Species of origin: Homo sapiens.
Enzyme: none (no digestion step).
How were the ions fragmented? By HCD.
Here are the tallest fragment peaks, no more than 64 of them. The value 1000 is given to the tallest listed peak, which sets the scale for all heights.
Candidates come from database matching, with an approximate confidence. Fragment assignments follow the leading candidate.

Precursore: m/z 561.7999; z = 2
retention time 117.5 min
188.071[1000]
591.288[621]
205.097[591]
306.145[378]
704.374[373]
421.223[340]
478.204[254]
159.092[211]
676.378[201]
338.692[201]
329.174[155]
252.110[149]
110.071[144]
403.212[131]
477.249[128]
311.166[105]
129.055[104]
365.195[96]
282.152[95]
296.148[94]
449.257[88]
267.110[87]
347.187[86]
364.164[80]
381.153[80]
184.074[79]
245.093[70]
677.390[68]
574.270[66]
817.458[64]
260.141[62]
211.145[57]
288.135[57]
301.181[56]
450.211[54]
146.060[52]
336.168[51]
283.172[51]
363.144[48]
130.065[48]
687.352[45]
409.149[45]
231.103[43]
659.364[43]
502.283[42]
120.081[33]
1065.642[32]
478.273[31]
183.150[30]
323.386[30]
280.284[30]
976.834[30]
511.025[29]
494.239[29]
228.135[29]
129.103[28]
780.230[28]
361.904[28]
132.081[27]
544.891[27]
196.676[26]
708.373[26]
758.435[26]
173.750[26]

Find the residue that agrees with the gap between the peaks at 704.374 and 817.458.
A gap of 113.084 fits leucine or isoleucine (L/I), residue mass 113.084.

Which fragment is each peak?
205.097 → y1
306.145 → y2
211.145 → b2
477.249 → b4
591.288 → b5
296.148 → b5²⁺
704.374 → b6
817.458 → b7
288.135 → y2-H2O
574.270 → b5-NH3
687.352 → b6-NH3
183.150 → a2
676.378 → a6
363.144 → EHN-H2O internal
364.164 → PEH internal
365.195 → HNL internal
381.153 → EHN internal
478.204 → PEHN internal
494.239 → EHNL internal
110.071 → imm. H
159.092 → imm. W

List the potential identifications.
- LPEHNLITW, 99%

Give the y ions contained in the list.
y1 and y2.

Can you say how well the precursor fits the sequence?
Theory gives m/z 561.8007; the error is then -1.5 ppm.